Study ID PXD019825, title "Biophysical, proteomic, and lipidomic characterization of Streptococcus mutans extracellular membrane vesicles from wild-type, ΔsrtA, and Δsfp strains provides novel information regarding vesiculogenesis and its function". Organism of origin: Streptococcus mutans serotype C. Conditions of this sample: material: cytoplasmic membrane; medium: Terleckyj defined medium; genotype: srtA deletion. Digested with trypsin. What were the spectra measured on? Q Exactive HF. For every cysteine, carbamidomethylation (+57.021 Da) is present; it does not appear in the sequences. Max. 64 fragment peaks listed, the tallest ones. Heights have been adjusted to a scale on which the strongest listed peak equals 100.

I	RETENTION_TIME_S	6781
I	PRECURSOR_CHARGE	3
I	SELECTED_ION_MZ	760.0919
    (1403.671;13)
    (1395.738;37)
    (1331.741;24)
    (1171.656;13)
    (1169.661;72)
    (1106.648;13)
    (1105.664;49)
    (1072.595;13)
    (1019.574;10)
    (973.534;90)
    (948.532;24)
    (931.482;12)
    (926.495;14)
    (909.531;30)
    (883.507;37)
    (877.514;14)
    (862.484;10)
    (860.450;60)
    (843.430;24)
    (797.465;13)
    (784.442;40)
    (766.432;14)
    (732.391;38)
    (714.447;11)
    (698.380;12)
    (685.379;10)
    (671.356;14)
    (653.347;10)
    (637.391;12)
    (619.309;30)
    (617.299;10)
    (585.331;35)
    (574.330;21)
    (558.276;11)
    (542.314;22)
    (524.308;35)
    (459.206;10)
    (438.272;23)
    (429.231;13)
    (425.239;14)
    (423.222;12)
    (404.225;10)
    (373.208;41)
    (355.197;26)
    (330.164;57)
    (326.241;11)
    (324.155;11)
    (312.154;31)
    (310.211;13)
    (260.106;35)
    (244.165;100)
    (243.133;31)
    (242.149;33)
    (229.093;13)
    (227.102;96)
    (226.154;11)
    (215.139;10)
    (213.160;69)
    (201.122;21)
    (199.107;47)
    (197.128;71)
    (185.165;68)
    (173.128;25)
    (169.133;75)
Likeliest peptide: VILESIEVPEPVIQLM(ox)VEPK, probability 99%
Mods: oxidation on M16 | Calculated monoisotopic mass: 2277.2542 Da | Error: -0.1 ppm | Intensity explained: 83% | Backbone bonds with an ion: 13 of 19 | Protein: Elongation factor G (fusA, Q8DVV4) | Taxon: Streptococcus mutans | Neutral mass: 2277.254 Da | Residues whose order the peaks leave open: V1-I2, E4-S5, I6-E7, P9-E10, M16-V17, P19-K20
Fragment assignments: {"244.165": "y2", "373.208": "y3", "619.309": "y5", "732.391": "y6", "860.450": "y7", "973.534": "y8", "1072.595": "y9", "1169.661": "y10", "585.331": "y10^2", "1395.738": "y12", "698.380": "y12^2", "213.160": "b2", "326.241": "b3", "542.314": "b5", "784.442": "b7", "883.507": "b8", "226.154": "y2-H2O", "355.197": "y3-H2O", "843.430": "y7-NH3", "909.531": "y8-CH4SO", "1105.664": "y10-CH4SO", "524.308": "b5-H2O", "637.391": "b6-H2O", "766.432": "b7-H2O", "185.165": "a2", "169.133": "int(VP-CO)", "173.128": "int(SI-CO)", "197.128": "int(VP)", "199.107": "int(PE-CO)", "201.122": "int(SI)", "215.139": "int(LE-CO)", "227.102": "int(PE)", "242.149": "int(IQ)", "243.133": "int(LE)", "310.211": "int(PVI)", "312.154": "int(LES-H2O)", "324.155": "int(PEP)", "330.164": "int(LES)", "423.222": "int(VPEP)", "429.231": "int(SIEV)", "438.272": "int(PVIQ)", "459.206": "int(ESIE)"}